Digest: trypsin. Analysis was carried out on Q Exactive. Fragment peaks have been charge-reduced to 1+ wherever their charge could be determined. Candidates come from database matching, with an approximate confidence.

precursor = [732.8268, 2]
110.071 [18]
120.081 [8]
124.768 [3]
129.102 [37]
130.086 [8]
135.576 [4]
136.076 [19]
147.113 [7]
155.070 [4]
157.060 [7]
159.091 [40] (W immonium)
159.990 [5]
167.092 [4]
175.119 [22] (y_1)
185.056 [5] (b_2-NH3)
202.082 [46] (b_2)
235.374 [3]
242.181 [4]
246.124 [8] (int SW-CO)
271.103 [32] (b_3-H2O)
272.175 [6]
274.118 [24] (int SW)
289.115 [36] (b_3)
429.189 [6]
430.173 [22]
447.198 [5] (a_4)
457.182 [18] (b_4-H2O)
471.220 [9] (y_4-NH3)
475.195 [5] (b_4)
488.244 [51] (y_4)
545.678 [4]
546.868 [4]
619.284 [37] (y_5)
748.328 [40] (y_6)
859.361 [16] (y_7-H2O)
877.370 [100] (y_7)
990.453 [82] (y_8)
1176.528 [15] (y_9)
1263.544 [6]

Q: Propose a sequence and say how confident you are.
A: SNSWIEEMPSER
Chance of being right: 99%

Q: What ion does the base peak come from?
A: The peak at m/z 877.370 is the ion y_7, which here means the last 7 residues (EEMPSER), charge 1+.

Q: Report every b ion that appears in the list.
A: b2, b3 and b4.

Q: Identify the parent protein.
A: Complement C4-A (C4A, P0C0L4), residues 1705 to 1716; number of other genes with the same peptide: 1.

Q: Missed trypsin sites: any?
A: No missed sites.